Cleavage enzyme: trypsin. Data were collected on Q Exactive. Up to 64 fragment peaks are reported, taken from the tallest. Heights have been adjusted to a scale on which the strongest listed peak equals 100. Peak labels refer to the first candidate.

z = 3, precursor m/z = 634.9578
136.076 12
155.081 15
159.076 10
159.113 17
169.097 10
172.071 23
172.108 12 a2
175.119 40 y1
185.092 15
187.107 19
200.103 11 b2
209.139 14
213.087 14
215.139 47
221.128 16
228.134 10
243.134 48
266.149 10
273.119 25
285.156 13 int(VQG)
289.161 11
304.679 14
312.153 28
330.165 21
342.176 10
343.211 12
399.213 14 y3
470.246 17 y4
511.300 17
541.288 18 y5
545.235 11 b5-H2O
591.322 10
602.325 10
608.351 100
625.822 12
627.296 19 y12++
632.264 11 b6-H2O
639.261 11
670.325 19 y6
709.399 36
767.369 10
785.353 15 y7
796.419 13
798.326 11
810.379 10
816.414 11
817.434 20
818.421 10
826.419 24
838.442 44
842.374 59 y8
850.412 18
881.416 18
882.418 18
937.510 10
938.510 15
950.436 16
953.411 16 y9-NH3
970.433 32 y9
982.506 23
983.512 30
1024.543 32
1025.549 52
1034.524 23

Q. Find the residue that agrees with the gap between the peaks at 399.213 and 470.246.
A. The separation is 71.033, consistent with alanine (A) at residue mass 71.037.

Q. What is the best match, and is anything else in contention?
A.
1. QATFDSPSVQGDEAASHR - 0.99

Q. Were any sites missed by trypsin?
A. There are none.

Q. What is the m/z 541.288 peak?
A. The peak at m/z 541.288 is y5: the last 5 residues (AASHR), charge 1+.

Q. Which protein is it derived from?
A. PCI domain-containing protein (PANT1444_LOCUS13796, A0A7S0EX62), residues 273 to 290.

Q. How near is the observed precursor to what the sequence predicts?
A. The theoretical m/z is 634.9574, which gives an error of +0.6 ppm.